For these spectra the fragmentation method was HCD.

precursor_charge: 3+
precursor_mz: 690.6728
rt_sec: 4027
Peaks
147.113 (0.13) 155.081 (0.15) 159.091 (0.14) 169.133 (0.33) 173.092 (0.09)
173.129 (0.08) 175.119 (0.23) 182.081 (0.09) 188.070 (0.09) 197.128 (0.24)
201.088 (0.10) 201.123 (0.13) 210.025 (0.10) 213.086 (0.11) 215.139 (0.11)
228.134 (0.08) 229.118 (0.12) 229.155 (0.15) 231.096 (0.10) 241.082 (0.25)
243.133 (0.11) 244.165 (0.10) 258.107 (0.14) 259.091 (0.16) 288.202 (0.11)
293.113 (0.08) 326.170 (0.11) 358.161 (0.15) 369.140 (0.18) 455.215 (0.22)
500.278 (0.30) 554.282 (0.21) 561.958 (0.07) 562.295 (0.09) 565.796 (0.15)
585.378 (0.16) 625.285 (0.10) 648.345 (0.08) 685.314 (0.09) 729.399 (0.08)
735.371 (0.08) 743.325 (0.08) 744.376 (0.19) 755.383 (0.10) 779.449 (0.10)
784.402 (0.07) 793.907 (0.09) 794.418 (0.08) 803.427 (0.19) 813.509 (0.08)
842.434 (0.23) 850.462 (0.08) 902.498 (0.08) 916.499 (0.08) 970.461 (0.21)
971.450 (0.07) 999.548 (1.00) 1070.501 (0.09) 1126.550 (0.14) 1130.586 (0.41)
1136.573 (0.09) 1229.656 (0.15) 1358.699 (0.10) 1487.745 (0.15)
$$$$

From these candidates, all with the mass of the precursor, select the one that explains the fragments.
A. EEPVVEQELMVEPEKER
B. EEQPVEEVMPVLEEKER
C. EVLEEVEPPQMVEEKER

B, sequence EEQPVEEVMPVLEEKER. Matched b and y ions: 6 for A, 14 for B and 2 for C.

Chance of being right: 0.99
Explained peaks: y1 = 175.119, y6 = 803.427, y7 = 902.498, y8 = 999.548, y8²⁺ = 500.278, y9 = 1130.586, y9²⁺ = 565.796, y10 = 1229.656, y11 = 1358.699, y12 = 1487.745, y12²⁺ = 744.376, y13²⁺ = 793.907, y14²⁺ = 842.434, y14³⁺ = 561.958, b2 = 259.091, y12-H2O²⁺ = 735.371, b2-H2O = 241.082, b3-H2O = 369.140, a2 = 231.096, int. PV-CO = 169.133, int. PV = 197.128, int. VE-CO = 201.123, int. LE-CO = 215.139, int. VE = 229.118, int. LE = 243.133, int. EQ = 258.107, int. PVE = 326.170, int. VEE = 358.161, int. PVEE = 455.215, int. PVEEV = 554.282, y14³⁺ isotope = 562.295